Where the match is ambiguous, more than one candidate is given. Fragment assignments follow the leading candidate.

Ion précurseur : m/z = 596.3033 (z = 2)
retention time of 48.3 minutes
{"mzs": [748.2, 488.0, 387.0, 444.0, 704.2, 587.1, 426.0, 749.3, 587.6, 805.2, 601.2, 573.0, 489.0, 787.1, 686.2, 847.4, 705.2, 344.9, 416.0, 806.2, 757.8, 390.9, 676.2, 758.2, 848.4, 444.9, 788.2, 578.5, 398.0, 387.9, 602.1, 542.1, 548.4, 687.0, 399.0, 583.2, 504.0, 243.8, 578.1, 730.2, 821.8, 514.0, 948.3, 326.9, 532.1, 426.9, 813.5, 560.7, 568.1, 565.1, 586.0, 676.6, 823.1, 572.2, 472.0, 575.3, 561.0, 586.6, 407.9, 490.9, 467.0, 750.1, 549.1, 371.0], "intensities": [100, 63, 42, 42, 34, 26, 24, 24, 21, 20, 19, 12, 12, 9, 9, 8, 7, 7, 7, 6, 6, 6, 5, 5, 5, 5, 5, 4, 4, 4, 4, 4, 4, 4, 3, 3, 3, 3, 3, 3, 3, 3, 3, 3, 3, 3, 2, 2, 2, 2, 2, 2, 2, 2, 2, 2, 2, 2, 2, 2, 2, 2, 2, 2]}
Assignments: 387.0 -> y3+, 488.0 -> y4+, 601.2 -> y5+, 748.2 -> y6+, 847.4 -> y7+, 948.3 -> y8+, 532.1 -> y9++, 243.8 -> b3+, 344.9 -> b4+, 444.0 -> b5+, 704.2 -> b7+, 805.2 -> b8+, 583.2 -> y5-H2O+, 730.2 -> y6-H2O+, 326.9 -> b4-H2O+, 426.0 -> b5-H2O+, 573.0 -> b6-H2O+, 686.2 -> b7-H2O+, 787.1 -> b8-H2O+, 416.0 -> a5+, 676.2 -> a7+, 587.1 -> p-H2O++, 387.9 -> y3+ isotope, 426.9 -> b5-H2O+ isotope, 444.9 -> b5+ isotope, 489.0 -> y4+ isotope, 602.1 -> y5+ isotope, 687.0 -> b7-H2O+ isotope, 705.2 -> b7+ isotope, 749.3 -> y6+ isotope, 788.2 -> b8-H2O+ isotope, 806.2 -> b8+ isotope
Top candidate: AGDTVFLTPDR (0.99)
Modifications: none
Error: -0.9 ppm
Matched intensity: 82%
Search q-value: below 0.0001
Observed mass: 1190.592 Da
Order not fixed by the main ion series: A1-G2, P9-R11

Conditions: The sample is from Rhizobium cf. leguminosarum. Experimental condition: material: whole cell lysate; treatment: sulfoquinovose. Cleaved with trypsin. The fragmentation method was CID, and the measurements were made on LTQ Orbitrap Elite. Expect fragment mass errors of up to 0.5 m/z.